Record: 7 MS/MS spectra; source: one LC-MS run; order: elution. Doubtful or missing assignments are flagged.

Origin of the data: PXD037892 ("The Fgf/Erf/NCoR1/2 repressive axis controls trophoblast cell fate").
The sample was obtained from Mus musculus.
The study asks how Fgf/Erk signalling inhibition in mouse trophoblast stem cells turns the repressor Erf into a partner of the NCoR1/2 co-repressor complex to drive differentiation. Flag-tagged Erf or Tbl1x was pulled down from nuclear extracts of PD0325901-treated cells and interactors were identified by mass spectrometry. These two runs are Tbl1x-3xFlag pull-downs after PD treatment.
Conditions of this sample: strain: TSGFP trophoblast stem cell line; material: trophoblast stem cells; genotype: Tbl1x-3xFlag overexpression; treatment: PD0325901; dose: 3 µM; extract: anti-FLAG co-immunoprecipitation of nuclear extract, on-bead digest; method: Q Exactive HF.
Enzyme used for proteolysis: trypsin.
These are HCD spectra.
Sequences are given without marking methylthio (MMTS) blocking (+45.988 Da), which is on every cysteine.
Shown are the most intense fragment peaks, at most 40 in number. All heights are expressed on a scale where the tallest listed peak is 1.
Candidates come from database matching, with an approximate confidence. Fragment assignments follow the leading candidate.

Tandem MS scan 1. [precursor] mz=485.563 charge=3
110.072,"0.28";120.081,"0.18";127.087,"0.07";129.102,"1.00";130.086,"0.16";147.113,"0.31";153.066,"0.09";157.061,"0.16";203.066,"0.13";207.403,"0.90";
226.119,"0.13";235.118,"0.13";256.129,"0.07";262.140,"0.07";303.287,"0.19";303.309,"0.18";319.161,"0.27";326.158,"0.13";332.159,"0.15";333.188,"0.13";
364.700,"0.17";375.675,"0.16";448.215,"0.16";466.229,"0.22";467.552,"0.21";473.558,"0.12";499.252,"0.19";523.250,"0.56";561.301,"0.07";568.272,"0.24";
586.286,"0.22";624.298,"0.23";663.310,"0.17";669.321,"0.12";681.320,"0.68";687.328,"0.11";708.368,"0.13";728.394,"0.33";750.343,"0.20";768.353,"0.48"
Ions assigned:
- 147.113: y1
- 262.140: y2
- 319.161: y3
- 466.229: y4
- 523.250: y5
- 624.298: y6
- 681.320: y7
- 768.353: y8
- 203.066: b2
- 499.252: b5
- 586.286: b6
- 687.328: b7
- 129.102: y1-H2O
- 130.086: y1-NH3
- 448.215: y4-H2O
- 663.310: y7-H2O
- 332.159: y7-H2O^2
- 750.343: y8-H2O
- 375.675: y8-H2O^2
- 568.272: b6-H2O
- 669.321: b7-H2O
- 256.129: PAS internal
- 120.081: imm(F)
First choice: SDKPASTSGTGFGDK 99%
Modifications: none
Molecular formula: C60H95N17O25
Calculated mass: 1453.6685 Da

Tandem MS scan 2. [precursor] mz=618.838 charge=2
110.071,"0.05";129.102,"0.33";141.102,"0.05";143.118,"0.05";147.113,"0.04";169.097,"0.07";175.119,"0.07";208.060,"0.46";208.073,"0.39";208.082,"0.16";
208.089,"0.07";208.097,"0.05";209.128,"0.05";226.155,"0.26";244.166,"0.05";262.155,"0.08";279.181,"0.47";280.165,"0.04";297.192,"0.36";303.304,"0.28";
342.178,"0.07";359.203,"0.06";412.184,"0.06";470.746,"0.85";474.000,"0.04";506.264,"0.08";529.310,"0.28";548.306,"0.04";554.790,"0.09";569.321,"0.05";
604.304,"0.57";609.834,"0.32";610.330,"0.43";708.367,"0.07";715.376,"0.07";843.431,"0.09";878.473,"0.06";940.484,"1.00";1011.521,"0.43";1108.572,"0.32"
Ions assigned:
- 175.119: y1
- 359.203: y3
- 529.310: y5
- 715.376: y7
- 843.431: y9
- 940.484: y10
- 470.746: y10^2
- 1011.521: y11
- 506.264: y11^2
- 1108.572: y12
- 554.790: y12^2
- 226.155: b2
- 297.192: b3
- 708.367: b8
- 878.473: b10
- 342.178: y3-NH3
- 209.128: b2-NH3
- 279.181: b3-H2O
- 280.165: b3-NH3
- 609.834: parent-H2O^2
- 610.330: parent-NH3^2
- 141.102: PA-CO internal
- 169.097: PA internal
- 412.184: PGAAD internal
First choice: KPAPGAADAVPSR 99%
Modifications: none
Molecular formula: C53H89N17O17
Calculated mass: 1235.6622 Da

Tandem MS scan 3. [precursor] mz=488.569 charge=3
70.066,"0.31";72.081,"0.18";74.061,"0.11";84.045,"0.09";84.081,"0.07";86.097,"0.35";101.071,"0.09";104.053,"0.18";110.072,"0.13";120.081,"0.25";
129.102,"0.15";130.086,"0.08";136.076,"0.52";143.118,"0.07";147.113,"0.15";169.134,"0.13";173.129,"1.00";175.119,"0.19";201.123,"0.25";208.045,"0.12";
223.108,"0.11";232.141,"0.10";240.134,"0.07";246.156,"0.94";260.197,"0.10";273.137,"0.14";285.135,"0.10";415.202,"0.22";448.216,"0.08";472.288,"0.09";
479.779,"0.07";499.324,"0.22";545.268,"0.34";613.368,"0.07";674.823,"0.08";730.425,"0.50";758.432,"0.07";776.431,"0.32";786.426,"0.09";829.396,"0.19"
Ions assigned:
- 175.119: y1
- 829.396: y7
- 415.202: y7^2
- 223.108: a2
- 70.066: imm(P)
- 72.081: imm(V)
- 74.061: imm(T)
- 84.045: imm(E-H2O)
- 110.072: imm(H)
- 120.081: imm(F)
- 136.076: imm(Y)
First choice: YSTSPVPEHFGSR 60%

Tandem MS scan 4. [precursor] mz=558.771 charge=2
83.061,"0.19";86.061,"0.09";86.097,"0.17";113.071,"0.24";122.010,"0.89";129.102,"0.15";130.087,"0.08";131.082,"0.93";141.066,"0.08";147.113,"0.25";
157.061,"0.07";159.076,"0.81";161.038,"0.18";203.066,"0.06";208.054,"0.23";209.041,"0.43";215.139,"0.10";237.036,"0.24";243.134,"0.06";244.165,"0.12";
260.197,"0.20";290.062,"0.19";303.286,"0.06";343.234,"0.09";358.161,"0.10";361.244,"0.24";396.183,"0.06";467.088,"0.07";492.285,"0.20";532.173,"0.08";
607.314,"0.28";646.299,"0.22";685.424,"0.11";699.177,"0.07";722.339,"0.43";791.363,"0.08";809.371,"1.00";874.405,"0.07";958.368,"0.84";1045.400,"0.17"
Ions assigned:
- 646.299: y5
- 874.405: y7
- 243.134: b2
- 358.161: b3
- 215.139: a2
- 86.097: imm(L/I)
First choice: LEDLPENMR 90%
Modifications: none
Molecular formula: C46H77N13O17S
Calculated mass: 1115.5281 Da

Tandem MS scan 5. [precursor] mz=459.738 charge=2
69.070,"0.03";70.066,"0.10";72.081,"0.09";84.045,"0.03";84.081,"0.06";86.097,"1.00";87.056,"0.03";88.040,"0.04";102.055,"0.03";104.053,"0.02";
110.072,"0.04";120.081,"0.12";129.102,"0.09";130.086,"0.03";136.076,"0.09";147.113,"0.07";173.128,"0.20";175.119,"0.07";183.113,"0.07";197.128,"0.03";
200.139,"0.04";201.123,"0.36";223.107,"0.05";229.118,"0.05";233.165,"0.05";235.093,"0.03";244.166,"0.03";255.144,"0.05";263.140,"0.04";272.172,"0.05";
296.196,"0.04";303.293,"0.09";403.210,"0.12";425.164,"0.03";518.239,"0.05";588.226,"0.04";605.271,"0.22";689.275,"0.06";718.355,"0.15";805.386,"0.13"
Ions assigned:
- 175.119: y1
- 272.172: y2
- 403.210: y3
- 518.239: y4
- 605.271: y5
- 718.355: y6
- 805.386: y7
- 201.123: b2
- 255.144: y2-NH3
- 183.113: b2-H2O
- 296.196: b3-H2O
- 173.128: a2
- 70.066: imm(P)
- 86.097: imm(L/I)
- 88.040: imm(D)
- 104.053: imm(M)
First choice: ISLSDMPR 99%
Modifications: none
Molecular formula: C38H67N11O13S
Calculated mass: 917.4641 Da

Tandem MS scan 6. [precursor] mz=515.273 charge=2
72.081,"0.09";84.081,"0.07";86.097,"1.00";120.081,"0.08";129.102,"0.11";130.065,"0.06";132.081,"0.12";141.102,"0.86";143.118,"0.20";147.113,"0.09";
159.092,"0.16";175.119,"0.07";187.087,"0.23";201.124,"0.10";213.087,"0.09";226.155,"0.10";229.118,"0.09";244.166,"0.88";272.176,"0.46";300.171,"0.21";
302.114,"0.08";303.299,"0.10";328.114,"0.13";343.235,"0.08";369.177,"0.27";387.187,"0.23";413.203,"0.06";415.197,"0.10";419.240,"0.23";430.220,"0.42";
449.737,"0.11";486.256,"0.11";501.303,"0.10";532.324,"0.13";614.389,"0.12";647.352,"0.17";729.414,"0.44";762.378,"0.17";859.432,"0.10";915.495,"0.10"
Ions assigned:
- 175.119: y1
- 419.240: y3
- 532.324: y4
- 647.352: y5
- 762.378: y6
- 859.432: y7
- 430.220: y7^2
- 143.118: a2
- 328.114: PDD internal
- 86.097: imm(L/I)
- 120.081: imm(F)
First choice: GLPDDIPFR 99%
Modifications: none
Molecular formula: C47H72N12O14
Calculated mass: 1028.5291 Da

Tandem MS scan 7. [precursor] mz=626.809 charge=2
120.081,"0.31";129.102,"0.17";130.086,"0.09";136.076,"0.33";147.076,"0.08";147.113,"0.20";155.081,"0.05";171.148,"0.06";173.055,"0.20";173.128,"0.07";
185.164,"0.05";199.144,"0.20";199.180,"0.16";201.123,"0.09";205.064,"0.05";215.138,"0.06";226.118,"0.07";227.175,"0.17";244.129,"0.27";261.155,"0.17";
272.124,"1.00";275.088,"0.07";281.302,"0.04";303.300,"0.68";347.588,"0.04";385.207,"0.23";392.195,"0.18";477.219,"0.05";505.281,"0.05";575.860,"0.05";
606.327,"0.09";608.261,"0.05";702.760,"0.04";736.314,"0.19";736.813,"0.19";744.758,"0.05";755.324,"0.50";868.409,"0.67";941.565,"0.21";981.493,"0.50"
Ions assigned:
- 147.113: y1
- 261.155: y2
- 392.195: y3
- 505.281: y4
- 606.327: y5
- 755.324: y6
- 868.409: y7
- 981.493: y8
- 173.055: b2
- 272.124: b3
- 385.207: b4
- 129.102: y1-H2O
- 130.086: y1-NH3
- 244.129: a3
- 199.180: IL-CO internal
- 215.138: TL internal
- 227.175: IL internal
- 477.219: ILCT internal
First choice: DGVILCTLMNK 99%
Modifications: only the fixed ones
Molecular formula: C52H93N13O16S3
Calculated mass: 1251.6025 Da